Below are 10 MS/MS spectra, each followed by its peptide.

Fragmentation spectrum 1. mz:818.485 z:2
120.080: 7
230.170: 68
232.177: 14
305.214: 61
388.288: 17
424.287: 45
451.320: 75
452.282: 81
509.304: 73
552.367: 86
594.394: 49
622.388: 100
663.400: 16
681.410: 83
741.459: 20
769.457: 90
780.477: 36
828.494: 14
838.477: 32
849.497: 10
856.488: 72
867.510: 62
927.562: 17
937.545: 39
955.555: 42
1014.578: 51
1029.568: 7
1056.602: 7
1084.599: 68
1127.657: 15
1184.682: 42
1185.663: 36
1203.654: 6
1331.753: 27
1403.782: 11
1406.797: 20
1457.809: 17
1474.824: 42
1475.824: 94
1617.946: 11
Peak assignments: y1 (451.320) | y2 (552.367) | y3 (681.410) | y4 (780.477) | y5 (867.510) | y6 (1014.578) | y7 (1127.657) | y8 (1184.682) | b1 (452.282) | b2 (509.304) | b3 (622.388) | b4 (769.457) | b5 (856.488) | b6 (955.555) | b7 (1084.599) | y3-H2O (663.400) | y5-H2O (849.497) | b5-H2O (838.477) | b6-H2O (937.545) | a1 (424.287) | a3 (594.394) | a4 (741.459) | a5 (828.494) | a6 (927.562) | a7 (1056.602) | Imm-F (120.080) | cleaved tag (305.214)
Proposed peptides:
  (+304.21)-FGLFSVETK(+304.21) (prob. 99%)
Elemental formula: C65[13C]14H124N12[15N]4O20
Calculated mass: 1634.9529 Da
Bonds covered: 8 of 8
Protein match: Phosphatidylinositol 4-kinase alpha (Pi4ka, E9Q3L2)
Protein positions: 1267-1275
Protein's organism: Mus musculus
Residues whose order the peaks leave open: none

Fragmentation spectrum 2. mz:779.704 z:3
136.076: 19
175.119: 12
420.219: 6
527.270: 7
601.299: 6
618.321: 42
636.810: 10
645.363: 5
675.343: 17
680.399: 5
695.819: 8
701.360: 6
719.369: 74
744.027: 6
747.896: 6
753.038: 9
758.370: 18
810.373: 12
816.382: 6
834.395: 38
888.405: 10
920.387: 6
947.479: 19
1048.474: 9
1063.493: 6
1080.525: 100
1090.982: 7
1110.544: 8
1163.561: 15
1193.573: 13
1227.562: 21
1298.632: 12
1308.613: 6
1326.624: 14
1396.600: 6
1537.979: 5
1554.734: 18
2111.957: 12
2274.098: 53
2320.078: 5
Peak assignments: y1 (175.119) | y4 (420.219) | y6 (618.321) | y7 (719.369) | y8 (834.395) | y9 (947.479) | y10 (1110.544) | b8 (1080.525) | b9 (1227.562) | b10^2+ (695.819) | y6-NH3 (601.299) | y7-H2O (701.360) | y8-H2O (816.382) | y11-CH4SO (1193.573) | y12-CH4SO (1308.613) | b4-NH3 (645.363) | b8-NH3 (1063.493) | b9-CH4SO (1163.561) | b10-CH4SO (1326.624) | b12-CH4SO (1554.734) | parent-CH4SO^3+ (758.370) | Imm-Y (136.076)
Proposed peptides:
  (+304.21)-RGSGSSEDM(+15.99)YLDTPTSASR (prob. 90%)
Elemental formula: C88[13C]7H154N26[15N]2O38S
Calculated mass: 2336.0875 Da
Bonds covered: 8 of 18
Protein match: Protein phosphatase 1 regulatory subunit 3A (Ppp1r3a, Q99MR9)
Protein positions: 46-64
Protein's organism: Mus musculus
Residues whose order the peaks leave open: R1-D8, P14-T15, S16-S18

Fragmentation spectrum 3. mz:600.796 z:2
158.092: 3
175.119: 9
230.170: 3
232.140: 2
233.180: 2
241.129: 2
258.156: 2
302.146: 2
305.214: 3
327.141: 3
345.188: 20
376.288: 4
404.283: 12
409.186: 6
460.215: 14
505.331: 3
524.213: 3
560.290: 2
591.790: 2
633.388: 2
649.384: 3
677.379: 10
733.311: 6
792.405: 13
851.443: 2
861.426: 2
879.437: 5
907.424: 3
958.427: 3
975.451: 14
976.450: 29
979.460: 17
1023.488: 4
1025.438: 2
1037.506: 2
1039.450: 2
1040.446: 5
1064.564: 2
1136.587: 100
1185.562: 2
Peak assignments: y1 (175.119) | y3 (409.186) | y4 (524.213) | b1 (404.283) | b2 (505.331) | b4 (677.379) | b5 (792.405) | b6 (879.437) | y1-NH3 (158.092) | y2-CH4SO (258.156) | y3-CH4SO (345.188) | y4-CH4SO (460.215) | y7-CH4SO (733.311) | b6-H2O (861.426) | a1 (376.288) | a4 (649.384) | a6 (851.443) | parent-H2O^2+ (591.790) | cleaved tag (305.214)
Proposed peptides:
  (+304.21)-VTGDDSM(+15.99)R (prob. 99%)
Elemental formula: C41[13C]7H82N12[15N]2O19S
Calculated mass: 1199.5777 Da
Bonds covered: 6 of 7
Protein match: Filamin-A (Flna, Q8BTM8)
Protein positions: 1952-1959
Protein's organism: Mus musculus
Residues whose order the peaks leave open: G3-D4

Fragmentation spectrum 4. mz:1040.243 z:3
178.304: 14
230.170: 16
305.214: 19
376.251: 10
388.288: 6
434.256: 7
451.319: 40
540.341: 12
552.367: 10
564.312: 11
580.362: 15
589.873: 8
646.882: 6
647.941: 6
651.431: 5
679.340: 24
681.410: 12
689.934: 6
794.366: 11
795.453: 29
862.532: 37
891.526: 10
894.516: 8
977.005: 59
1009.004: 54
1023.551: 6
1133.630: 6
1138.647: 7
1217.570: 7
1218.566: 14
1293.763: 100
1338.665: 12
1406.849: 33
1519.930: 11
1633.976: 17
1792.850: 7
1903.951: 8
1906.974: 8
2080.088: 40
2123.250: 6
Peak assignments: y1 (451.319) | y2 (580.362) | y3 (681.410) | y4 (795.453) | y5 (894.516) | y9 (1338.665) | b1 (434.256) | b4^2+ (540.341) | b5^2+ (589.873) | b6 (1293.763) | b7 (1406.849) | b8 (1519.930) | b9 (1633.976) | cleaved tag (305.214)
Proposed peptides:
  (+304.21)-EK(+304.21)VNVDIINFGEEEVNTEK(+304.21) (prob. 99%)
Elemental formula: C119[13C]21H227N27[15N]6O45
Calculated mass: 3117.7015 Da
Bonds covered: 13 of 18
Protein match: 26S proteasome non-ATPase regulatory subunit 4 (Psmd4, O35226)
Protein positions: 134-152
Protein's organism: Mus musculus
Residues whose order the peaks leave open: K2-N4, G11-E14

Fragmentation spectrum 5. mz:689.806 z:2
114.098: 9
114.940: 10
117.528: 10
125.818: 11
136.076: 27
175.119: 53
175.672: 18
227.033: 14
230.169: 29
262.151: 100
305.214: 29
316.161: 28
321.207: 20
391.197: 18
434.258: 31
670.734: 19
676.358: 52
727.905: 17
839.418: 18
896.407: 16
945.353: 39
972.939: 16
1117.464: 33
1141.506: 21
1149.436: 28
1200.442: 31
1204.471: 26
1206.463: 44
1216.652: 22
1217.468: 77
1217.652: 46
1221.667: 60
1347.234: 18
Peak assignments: y1 (175.119) | y2 (262.151) | y3 (391.197) | y7 (945.353) | b1 (434.258) | b3 (676.358) | b4 (839.418) | b6 (1117.464) | Imm-Y (136.076) | cleaved tag (305.214)
Proposed peptides:
  [+304.2071]-EQNYC[+45.9877]ESR (prob. 90%)
Protein match: Golgi to ER traffic protein 4 homolog (Get4, Q9D1H7)
Protein positions: 156-163
Protein's organism: Mus musculus

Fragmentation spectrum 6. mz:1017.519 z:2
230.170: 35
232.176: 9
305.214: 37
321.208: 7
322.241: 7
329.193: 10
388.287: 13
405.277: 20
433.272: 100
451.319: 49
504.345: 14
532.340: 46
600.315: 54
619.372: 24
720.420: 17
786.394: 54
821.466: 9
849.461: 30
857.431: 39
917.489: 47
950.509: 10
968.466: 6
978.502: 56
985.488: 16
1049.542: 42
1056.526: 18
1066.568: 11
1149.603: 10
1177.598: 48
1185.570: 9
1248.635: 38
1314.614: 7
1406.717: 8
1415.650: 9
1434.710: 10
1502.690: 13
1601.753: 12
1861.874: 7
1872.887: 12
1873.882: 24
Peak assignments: y1 (451.319) | y2 (600.315) | y3 (786.394) | y4 (857.431) | y5 (985.488) | y6 (1056.526) | y7 (1185.570) | y8 (1314.614) | y9 (1415.650) | y10 (1502.690) | y11 (1601.753) | b1 (433.272) | b2 (532.340) | b3 (619.372) | b4 (720.420) | b5 (849.461) | b6 (978.502) | b7 (1049.542) | b8 (1177.598) | b9 (1248.635) | b10 (1434.710) | y5-NH3 (968.466) | a1 (405.277) | a2 (504.345) | a5 (821.466) | a6 (950.509) | a8 (1149.603) | a10 (1406.717) | cleaved tag (305.214)
Proposed peptides:
  [+304.2071]-QVSTEEAQAWC[+45.9877]K[+304.2071] (prob. 90%)

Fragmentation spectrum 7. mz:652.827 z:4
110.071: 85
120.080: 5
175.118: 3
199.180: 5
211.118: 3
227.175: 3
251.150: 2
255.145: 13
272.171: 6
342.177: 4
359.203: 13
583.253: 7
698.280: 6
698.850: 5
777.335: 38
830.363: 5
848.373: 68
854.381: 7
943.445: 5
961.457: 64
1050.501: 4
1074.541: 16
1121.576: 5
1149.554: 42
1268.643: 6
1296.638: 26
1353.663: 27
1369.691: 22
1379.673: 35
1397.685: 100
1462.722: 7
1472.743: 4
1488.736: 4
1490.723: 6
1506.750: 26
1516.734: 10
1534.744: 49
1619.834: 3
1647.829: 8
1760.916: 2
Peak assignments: y1 (175.118) | y2 (272.171) | y3 (359.203) | y7 (777.335) | y8 (848.373) | y9 (961.457) | y10 (1074.541) | b2 (583.253) | b3 (698.280) | b4 (854.381) | b6 (1050.501) | b8 (1296.638) | b9 (1397.685) | b10 (1534.744) | b11 (1647.829) | b12 (1760.916) | y2-NH3 (255.145) | y3-NH3 (342.177) | y8-H2O (830.363) | y9-H2O (943.445) | b9-H2O (1379.673) | b10-H2O (1516.734) | a8 (1268.643) | a9 (1369.691) | a10 (1506.750) | a11 (1619.834) | int(LL-CO) (199.180) | int(LL) (227.175) | int(HL) (251.150) | Imm-H (110.071) | Imm-F (120.080)
Proposed peptides:
  [+304.2071]-C[+45.9877]EDRPVVFTHLLASDSESPR (prob. 90%)
Protein match: UPF0598 protein C8orf82 homolog (Q8VE95)
Protein positions: 109-128
Protein's organism: Mus musculus

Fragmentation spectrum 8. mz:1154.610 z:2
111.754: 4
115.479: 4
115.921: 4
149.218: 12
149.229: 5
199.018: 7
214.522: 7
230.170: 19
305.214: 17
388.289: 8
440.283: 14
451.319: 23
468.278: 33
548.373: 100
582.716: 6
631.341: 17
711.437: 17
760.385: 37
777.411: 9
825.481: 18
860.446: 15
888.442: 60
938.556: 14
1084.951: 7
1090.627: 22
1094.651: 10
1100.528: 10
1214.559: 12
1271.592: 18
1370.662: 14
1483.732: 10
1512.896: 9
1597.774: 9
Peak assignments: y1 (451.319) | y2 (548.373) | y3 (711.437) | y4 (825.481) | y5 (938.556) | y7 (1094.651) | b1 (468.278) | b2 (631.341) | b3 (760.385) | b4 (888.442) | b6 (1100.528) | b7 (1214.559) | b8 (1271.592) | b9 (1370.662) | b10 (1483.732) | b11 (1597.774) | a1 (440.283) | a4 (860.446) | cleaved tag (305.214)
Proposed peptides:
  (+304.21)-YYEQPDNGVLNYPK(+304.21) (prob. 99%)
Elemental formula: C94[13C]14H160N20[15N]4O31
Calculated mass: 2307.2032 Da
Bonds covered: 12 of 13
Protein match: Sodium/potassium-transporting ATPase subunit beta-2 (Atp1b2, P14231)
Protein positions: 134-147
Protein's organism: Mus musculus
Residues whose order the peaks leave open: P5-D6

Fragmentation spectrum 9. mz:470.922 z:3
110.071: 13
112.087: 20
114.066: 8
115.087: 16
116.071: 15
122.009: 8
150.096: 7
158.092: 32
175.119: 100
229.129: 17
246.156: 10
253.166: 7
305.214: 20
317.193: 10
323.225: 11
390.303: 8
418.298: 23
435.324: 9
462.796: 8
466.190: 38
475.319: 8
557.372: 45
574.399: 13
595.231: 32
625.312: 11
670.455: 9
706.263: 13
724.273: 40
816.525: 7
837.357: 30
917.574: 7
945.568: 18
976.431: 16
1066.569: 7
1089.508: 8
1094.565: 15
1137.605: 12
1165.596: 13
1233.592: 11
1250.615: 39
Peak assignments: y1 (175.119) | y2 (246.156) | y3 (317.193) | y4 (466.190) | y5 (595.231) | y6 (724.273) | y7 (837.357) | b1 (418.298) | b2 (574.399) | b4 (816.525) | b5 (945.568) | b6 (1094.565) | b7 (1165.596) | y1-NH3 (158.092) | y2-NH3 (229.129) | y6-H2O (706.263) | y8-NH3 (976.431) | b2-NH3 (557.372) | b3-NH3 (670.455) | a1 (390.303) | a5 (917.574) | a6 (1066.569) | a7 (1137.605) | Imm-R-NH3 (112.087) | cleaved tag (305.214)
Proposed peptides:
  [+304.2071]-LRIEEC[+45.9877]AAR (prob. 90%)
Protein match: Methylmalonyl-CoA mutase, mitochondrial (Mmut, P16332)
Protein positions: 464-472
Protein's organism: Mus musculus

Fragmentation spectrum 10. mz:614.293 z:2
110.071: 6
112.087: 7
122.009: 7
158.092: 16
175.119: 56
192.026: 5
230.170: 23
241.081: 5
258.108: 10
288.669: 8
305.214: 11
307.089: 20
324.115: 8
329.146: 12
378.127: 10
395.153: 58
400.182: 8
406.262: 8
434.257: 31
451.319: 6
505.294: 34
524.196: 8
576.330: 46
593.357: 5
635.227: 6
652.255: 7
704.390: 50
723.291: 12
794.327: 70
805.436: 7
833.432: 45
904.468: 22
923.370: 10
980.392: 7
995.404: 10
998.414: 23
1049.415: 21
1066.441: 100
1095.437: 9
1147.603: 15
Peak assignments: y1 (175.119) | y2 (324.115) | y3 (395.153) | y4 (524.196) | y5 (652.255) | y6 (723.291) | y7 (794.327) | b1 (434.257) | b2 (505.294) | b3 (576.330) | b4 (704.390) | b5 (833.432) | b6 (904.468) | y1-NH3 (158.092) | y2-NH3 (307.089) | y3-NH3 (378.127) | y5-NH3 (635.227) | a1 (406.262) | a5 (805.436) | int(QE) (258.108) | int(AQE) (329.146) | int(AAQE) (400.182) | Imm-R-NH3 (112.087) | cleaved tag (305.214)
Proposed peptides:
  [+304.2071]-EAAQEAC[+45.9877]R (prob. 90%)
Protein match: Mitochondrial intermediate peptidase (Mipep, A6H611)
Protein positions: 134-141
Protein's organism: Mus musculus

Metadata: The analysed material came from Mus musculus. Digestion was done with trypsin. Mass spectrometer used: Orbitrap Fusion Lumos.